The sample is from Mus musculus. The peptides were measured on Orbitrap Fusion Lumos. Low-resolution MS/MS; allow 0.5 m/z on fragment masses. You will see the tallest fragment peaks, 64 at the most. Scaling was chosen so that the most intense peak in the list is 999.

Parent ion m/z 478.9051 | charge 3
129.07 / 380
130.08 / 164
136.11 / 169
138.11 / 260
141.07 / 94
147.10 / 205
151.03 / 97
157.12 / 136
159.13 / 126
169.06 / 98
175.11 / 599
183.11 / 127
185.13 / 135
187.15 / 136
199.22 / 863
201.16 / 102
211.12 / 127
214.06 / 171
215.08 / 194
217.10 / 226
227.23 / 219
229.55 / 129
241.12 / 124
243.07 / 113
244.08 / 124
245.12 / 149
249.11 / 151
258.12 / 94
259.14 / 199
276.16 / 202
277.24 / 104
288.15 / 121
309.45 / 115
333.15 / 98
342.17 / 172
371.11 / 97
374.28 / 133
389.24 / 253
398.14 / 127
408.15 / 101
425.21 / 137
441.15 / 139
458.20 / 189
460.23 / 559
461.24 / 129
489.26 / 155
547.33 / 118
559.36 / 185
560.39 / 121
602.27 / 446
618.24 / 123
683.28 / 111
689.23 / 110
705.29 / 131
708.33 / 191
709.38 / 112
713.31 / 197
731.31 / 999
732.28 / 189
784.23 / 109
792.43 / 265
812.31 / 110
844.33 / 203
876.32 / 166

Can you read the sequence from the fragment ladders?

The precursor sits at m/z 478.9051 with charge 3+, so the neutral mass is 1433.693 Da.

y ladder as read from the C-terminus, with water plus a proton (19.018) as the base:
y1 175.11: +156.09 = R
y2 276.16: +101.05 = T
y3 389.24: +113.08 = L/I
y4 460.23: +70.99 = A
y5 559.36: +99.13 = V
From the end of the y ladder to the whole peptide (MH+): 875.34 = an unassigned stretch

b ladder (N-terminus first), start = proton (1.007):
b 342.17: +341.16 = an unassigned stretch
b 489.26: +147.09 = a gap consistent with F, or M(+15.99)
b 618.24: +128.98 = E
b 876.32: +258.08 = a gap consistent with E + E

Together the steps give {341.16}{147.09}E{258.08}VALTR, with each open stretch written as its mass. L is written for L/I.

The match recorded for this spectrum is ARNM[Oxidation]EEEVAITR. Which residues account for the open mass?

- ARN: calculated 341.181, observed 341.16
- M[Oxidation]: calculated 147.035, observed 147.09
- EE: calculated 258.085, observed 258.08
The peptide's calculated mass is 1433.693 Da.

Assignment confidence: firm, 99%
Annotated peaks:
m/z 175.11: y1
m/z 276.16: y2
m/z 389.24: y3
m/z 460.23: y4
m/z 559.36: y5
m/z 547.33: y9^2+
m/z 342.17: b3
m/z 489.26: b4
m/z 245.12: b4^2+
m/z 618.24: b5
m/z 374.28: b6^2+
m/z 876.32: b7
m/z 157.12: y1-H2O
m/z 258.12: y2-H2O
m/z 259.14: y2-NH3
m/z 211.12: b2-NH3
m/z 461.24: y4 isotope